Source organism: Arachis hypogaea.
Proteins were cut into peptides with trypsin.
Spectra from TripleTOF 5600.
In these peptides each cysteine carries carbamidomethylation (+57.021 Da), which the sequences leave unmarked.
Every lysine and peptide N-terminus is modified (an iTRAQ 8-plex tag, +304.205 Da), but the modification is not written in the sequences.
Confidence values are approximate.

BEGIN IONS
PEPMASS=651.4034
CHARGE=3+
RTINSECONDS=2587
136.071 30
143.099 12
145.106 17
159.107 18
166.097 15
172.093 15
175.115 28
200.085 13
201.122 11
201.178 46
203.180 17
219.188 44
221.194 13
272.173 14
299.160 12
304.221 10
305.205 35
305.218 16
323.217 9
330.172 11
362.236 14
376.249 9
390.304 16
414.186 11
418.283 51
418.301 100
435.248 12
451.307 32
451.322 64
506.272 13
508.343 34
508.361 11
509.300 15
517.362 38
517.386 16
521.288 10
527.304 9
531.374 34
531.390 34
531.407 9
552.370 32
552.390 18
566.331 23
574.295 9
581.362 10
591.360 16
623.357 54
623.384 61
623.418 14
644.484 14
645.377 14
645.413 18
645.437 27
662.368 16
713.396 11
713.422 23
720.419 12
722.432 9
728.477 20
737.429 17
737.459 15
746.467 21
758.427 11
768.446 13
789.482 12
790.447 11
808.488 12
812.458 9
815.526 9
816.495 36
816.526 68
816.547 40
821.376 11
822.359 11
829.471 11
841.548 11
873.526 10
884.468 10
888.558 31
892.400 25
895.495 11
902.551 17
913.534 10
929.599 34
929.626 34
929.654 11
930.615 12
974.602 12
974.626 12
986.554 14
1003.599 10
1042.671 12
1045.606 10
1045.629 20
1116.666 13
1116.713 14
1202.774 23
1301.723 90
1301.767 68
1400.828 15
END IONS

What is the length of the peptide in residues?
Residues: 13.

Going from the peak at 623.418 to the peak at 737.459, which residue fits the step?
Taking the difference yields 114.041, in agreement with asparagine (N), residue mass 114.043.

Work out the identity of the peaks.
b1 = 418.301, y1 = 451.322, b2 = 517.362, y2 = 552.370, b4 = 746.467, b4-H2O = 728.477, b7 = 1045.629, b3 = 645.413, cleaved tag = 305.218, a1 = 390.304, b11 = 1400.828, y4 = 737.459, y3 = 623.418, parent-H2O+++ = 645.377, b8 = 1116.666, b6 = 974.602, y4-NH3 = 720.419, b5-H2O = 841.548

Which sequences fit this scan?
  IVQTIDAAVNATK (99%)

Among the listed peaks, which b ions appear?
b1, b2, b3, b4, b6, b7, b8 and b11.

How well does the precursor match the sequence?
The error is +16.4 ppm, given a calculated m/z of 651.3927.

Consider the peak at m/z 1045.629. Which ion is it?
m/z 1045.629 = b7; the first 7 residues (IVQTIDA), charge 1+.